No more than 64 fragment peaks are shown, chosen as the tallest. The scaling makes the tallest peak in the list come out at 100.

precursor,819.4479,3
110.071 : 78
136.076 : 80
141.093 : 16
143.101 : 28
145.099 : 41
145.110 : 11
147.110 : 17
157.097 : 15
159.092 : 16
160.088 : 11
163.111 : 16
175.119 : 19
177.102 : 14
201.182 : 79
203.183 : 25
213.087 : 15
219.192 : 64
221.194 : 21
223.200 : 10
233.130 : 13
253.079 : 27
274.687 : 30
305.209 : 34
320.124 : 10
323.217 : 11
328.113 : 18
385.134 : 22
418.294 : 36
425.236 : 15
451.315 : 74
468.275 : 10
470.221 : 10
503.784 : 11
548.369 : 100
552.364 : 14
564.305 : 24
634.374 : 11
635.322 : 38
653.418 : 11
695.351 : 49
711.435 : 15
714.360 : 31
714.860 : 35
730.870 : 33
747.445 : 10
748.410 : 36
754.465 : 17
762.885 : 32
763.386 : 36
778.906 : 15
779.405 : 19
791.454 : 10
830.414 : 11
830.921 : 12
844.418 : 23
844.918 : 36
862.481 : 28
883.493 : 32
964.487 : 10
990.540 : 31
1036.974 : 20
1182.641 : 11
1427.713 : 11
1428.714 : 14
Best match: [+304.2054]-ISELN[+0.9840]QHFDALETTTK[+304.2054]
Est. probability: 0.99
Modified residues: an iTRAQ 8-plex tag on the N-terminus, deamidation on N5 and an iTRAQ 8-plex tag on K16
Elemental formula: C94[13C]14H174N26[15N]2O36
Monoisotopic mass: 2455.3056 Da
Precursor error: +6.6 ppm
Intensity explained: 29%
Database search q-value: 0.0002
Neutral mass: 2455.322 Da
Order not shown by the fragments: S2-E3
Assignments:
| m/z | ion |
|---|---|
| 451.315 | y1 +K[+304.2054] |
| 552.364 | y2 +T |
| 653.418 | y3 +T |
| 754.465 | y4 +T |
| 883.493 | y5 +E |
| 1182.641 | y8 +DAL |
| 418.294 | b1 +[+304.2054]-I |
| 634.374 | b3 +SE |
| 747.445 | b4 +L |
| 862.481 | b5 +N[+0.9840] |
| 990.540 | b6 +Q |
| 564.305 | b7^2+ +H |
| 695.351 | b9^2+ +FD |
| 730.870 | b10^2+ +A |
| 778.906 | b11-NH3^2+ |
| 110.071 | immonium H |
| 779.405 | b11-NH3^2+ isotope |

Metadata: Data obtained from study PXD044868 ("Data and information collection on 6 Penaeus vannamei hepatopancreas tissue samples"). The sample is from Penaeus vannamei. The sample: material: hepatopancreas; treatment: white spot syndrome virus infection; time: 12 h post infection. Proteins were digested with trypsin. MS instrument: Q Exactive HF.